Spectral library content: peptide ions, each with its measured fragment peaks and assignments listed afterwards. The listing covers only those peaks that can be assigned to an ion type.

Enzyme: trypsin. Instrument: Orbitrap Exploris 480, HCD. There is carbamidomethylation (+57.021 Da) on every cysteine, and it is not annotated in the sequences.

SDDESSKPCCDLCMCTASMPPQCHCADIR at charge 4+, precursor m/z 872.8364
101.071	2	imm(Q)
102.055	4	imm(E)
104.053	7	imm(M)
133.043	15	imm(C(cam))
175.072	5	a2
175.120	6	y1
203.067	10	b2
216.134	5	internal SK
245.077	7	internal DE
260.125	3	internal TAS
288.203	41	y2
292.078	6	internal CM
318.094	8	b3
420.155	3	internal CTAS
447.137	6	b4
516.161	2	b5-H2O
533.153	5	internal PCCD
534.164	4	b5
578.755	7	y9²⁺
603.188	3	b6-H2O
621.203	3	b6
627.281	100	y10²⁺
634.299	3	y5
641.220	7	b11²⁺
646.233	5	internal PCCDL
692.797	7	y11²⁺
697.771	4	b12²⁺
749.293	7	b7
771.362	4	y6
771.835	16	y13²⁺
777.786	4	b13²⁺
806.268	3	internal PCCDLC
822.359	17	y14²⁺
902.376	17	y15²⁺
914.355	5	y7-NH3
931.399	3	y7
967.896	10	y16²⁺
1156.500	11	y9
1253.555	33	y10
1281.438	7	b11
1394.524	9	b12
1554.557	4	b13
How sure: confident

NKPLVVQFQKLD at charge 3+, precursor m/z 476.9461
101.071	40	imm(Q)
120.081	68	imm(F)
134.045	16	y1
183.149	10	internal PL-CO
211.144	17	internal PL
226.119	13	b2-NH3
228.134	17	internal VQ
229.119	5	y2-H2O
242.187	4	internal KL
243.145	16	b2
247.130	5	y2
248.140	3	internal QF-CO
257.162	6	internal QK
276.134	23	internal QF
276.679	4	b5²⁺
310.214	26	internal PLV
325.679	6	y5²⁺
370.246	4	internal QKL
375.225	34	y3
380.705	13	y6-H2O²⁺
404.231	6	internal FQK
409.281	9	internal PLVV
436.258	6	b4-NH3
438.308	5	internal KPLV
453.284	34	b4
485.270	8	y4-H2O
486.259	15	y4-NH3
503.284	14	y4
517.317	18	internal FQKL
532.287	4	internal QFQK
535.326	31	b5-NH3
552.351	100	b5
634.388	5	b6-NH3
650.352	39	y5
651.417	19	b6
760.396	12	y6-H2O
761.384	33	y6-NH3
778.410	19	y6
877.482	5	y7
How sure: confident